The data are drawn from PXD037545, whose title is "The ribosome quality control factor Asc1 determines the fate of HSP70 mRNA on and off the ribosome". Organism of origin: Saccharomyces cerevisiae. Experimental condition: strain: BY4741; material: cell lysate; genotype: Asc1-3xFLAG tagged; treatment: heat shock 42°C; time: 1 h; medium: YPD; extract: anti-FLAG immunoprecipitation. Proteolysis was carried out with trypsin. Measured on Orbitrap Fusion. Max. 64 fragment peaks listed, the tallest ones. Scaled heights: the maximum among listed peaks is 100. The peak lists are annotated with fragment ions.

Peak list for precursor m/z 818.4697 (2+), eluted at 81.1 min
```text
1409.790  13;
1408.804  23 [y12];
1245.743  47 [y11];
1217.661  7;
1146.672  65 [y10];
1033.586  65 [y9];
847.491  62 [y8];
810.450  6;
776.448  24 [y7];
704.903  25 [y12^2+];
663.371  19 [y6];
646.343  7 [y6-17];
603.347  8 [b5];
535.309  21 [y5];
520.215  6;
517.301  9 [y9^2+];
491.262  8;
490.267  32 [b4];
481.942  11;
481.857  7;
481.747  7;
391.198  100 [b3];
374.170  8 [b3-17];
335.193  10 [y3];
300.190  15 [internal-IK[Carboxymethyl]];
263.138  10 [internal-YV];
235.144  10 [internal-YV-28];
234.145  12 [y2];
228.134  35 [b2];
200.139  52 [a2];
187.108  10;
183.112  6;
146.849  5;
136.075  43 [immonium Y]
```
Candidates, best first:
- NLYVIK[Carboxymethyl]ALQSLTSK: 75%
Precursor neutral mass: 1634.925 Da